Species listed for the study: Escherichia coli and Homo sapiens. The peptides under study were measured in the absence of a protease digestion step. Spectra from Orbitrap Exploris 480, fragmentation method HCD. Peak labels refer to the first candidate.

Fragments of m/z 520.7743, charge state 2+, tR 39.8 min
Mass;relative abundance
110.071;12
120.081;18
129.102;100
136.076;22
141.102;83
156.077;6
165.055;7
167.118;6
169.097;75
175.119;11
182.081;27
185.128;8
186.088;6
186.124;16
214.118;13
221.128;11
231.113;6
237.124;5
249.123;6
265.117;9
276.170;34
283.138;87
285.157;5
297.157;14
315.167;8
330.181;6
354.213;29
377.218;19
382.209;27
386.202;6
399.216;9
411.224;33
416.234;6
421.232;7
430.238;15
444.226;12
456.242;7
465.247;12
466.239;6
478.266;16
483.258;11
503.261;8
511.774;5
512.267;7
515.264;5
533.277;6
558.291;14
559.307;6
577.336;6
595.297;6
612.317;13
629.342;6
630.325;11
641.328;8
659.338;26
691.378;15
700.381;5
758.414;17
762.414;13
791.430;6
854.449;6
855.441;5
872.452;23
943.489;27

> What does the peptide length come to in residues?
9 residues long.

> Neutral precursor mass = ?
Take the m/z, subtract 1.00728, multiply what remains by 2, and you get 1039.534 Da.

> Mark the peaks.
y1 = 182.081 | y3 = 411.224 | y4 = 558.291 | y5 = 659.338 | y7 = 872.452 | y8 = 943.489 | b2 = 169.097 | b3 = 283.138 | b4 = 382.209 | b5 = 483.258 | b6 = 630.325 | b7 = 758.414 | b8^2 = 430.238 | y2-H2O = 265.117 | y5-H2O = 641.328 | y7-H2O = 854.449 | b5-H2O = 465.247 | b6-H2O = 612.317 | b8-H2O^2 = 421.232 | a2 = 141.102 | a4 = 354.213 | precursor-H2O^2 = 511.774 | AN internal = 186.088 | NV-CO internal = 186.124 | NV internal = 214.118 | TF-CO internal = 221.128 | TF-H2O internal = 231.113 | TF internal = 249.123 | FK internal = 276.170 | ANV internal = 285.157 | NVT-H2O internal = 297.157 | NVT internal = 315.167 | TFK internal = 377.218 | ANVT internal = 386.202 | TFKT internal = 478.266 | F immonium = 120.081 | Y immonium = 136.076

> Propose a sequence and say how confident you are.
1. PANVTFKTY (0.99)

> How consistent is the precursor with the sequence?
Theoretical m/z 520.7742; mass error +0.2 ppm.